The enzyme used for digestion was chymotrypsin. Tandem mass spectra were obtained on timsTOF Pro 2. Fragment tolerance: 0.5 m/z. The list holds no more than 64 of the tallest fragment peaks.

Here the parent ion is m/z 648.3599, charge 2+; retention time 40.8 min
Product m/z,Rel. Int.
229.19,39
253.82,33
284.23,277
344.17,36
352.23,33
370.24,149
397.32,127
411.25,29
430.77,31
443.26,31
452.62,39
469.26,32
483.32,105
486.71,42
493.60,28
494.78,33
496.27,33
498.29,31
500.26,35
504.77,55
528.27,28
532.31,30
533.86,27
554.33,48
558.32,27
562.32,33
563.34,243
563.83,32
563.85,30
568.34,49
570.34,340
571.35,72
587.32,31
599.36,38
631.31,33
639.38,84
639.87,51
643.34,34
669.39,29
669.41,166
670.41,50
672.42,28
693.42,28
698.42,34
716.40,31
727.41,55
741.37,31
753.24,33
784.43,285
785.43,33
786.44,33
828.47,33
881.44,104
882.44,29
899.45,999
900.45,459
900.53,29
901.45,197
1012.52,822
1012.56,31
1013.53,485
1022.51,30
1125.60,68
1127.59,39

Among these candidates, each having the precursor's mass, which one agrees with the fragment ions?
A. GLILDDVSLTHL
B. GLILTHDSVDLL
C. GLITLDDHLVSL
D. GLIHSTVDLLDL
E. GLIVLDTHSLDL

Option A: GLILDDVSLTHL.

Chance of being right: 0.99
What each peak is:
* 370.24 = y(3)
* 483.32 = y(4)
* 570.34 = y(5)
* 669.41 = y(6)
* 784.43 = y(7)
* 899.45 = y(8)
* 1012.52 = y(9)
* 1125.60 = y(10)
* 563.34 = y(10)²⁺
* 284.23 = b(3)
* 397.32 = b(4)
* 352.23 = y(3)-H2O
* 881.44 = y(8)-H2O
* 599.36 = a(6)
* 698.42 = a(7)
* 639.38 = precursor-H2O²⁺
* 571.35 = y(5) 13C
* 670.41 = y(6) 13C
* 882.44 = y(8)-H2O 13C
* 900.45 = y(8) 13C